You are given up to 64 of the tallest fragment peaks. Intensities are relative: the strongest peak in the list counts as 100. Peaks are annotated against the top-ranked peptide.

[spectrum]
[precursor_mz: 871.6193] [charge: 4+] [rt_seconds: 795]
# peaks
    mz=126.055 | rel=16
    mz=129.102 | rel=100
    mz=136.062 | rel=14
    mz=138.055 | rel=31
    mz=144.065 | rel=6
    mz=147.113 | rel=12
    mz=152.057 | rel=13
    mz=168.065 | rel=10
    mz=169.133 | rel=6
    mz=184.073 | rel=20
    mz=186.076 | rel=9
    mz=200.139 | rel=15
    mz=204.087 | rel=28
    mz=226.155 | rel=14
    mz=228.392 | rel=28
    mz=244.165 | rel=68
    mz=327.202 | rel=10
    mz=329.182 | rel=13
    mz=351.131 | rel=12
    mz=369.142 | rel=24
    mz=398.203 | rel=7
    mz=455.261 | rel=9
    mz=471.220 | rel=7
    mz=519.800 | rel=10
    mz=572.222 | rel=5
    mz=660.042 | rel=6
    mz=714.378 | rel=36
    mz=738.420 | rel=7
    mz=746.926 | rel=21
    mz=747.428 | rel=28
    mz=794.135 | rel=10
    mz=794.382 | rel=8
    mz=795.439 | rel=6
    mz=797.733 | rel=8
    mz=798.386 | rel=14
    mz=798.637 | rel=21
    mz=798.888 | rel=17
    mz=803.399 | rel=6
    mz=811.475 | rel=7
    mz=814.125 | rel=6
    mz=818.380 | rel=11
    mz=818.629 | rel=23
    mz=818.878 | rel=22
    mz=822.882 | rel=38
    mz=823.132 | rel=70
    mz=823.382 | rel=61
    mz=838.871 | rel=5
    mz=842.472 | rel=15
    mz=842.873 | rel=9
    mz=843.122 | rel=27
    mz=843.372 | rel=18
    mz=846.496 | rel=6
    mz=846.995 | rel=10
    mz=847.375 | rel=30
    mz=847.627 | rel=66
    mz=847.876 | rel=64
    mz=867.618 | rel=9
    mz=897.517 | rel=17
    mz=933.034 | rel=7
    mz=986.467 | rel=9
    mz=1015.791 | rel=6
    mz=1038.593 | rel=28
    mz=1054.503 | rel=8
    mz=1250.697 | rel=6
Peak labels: y1-H2O 129.102, y1 147.113, b2 200.139, y2-H2O 226.155, y2 244.165, y3-H2O 327.202, b3 329.182, b4-H3PO4 398.203, internal-PTKQ 455.261, internal-PSNAT 471.220, y10^2 519.800, y19^3 660.042, y7 714.378, y14-NH3^2 738.420, y14^2 746.926, y14^2+i 747.428, y8 842.472, y16^2 846.496, y16^2+i 846.995, y10 1038.593
Assignment: KAES[Phospho]S[Phospho]DDS[Phospho]DSEDNATAKPTKQPVKPSNATPK (unlikely, 20%) or KAES[Phospho]S[Phospho]DDSDS[Phospho]EDNATAKPTKQPVKPSNATPK (unlikely, 20%) or KAES[Phospho]SDDS[Phospho]DS[Phospho]EDNATAKPTKQPVKPSNATPK (unlikely, 15%) or KAESS[Phospho]DDS[Phospho]DS[Phospho]EDNATAKPTKQPVKPSNATPK (unlikely, 10%)
Measured neutral mass: 3482.448 Da

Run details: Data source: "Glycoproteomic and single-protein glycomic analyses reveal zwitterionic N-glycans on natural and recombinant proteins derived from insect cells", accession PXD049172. The study's record names Spodoptera frugiperda and Trichoplusia ni. Experimental condition: strain: Sf9; material: whole cell lysate; medium: IPL-41 medium without additives; time: 4 days; extract: tryptic glycopeptides, IP-HILIC enriched; fraction: IP-HILIC fraction 37. Cleavage enzyme: trypsin. Instrument: Orbitrap Exploris 480.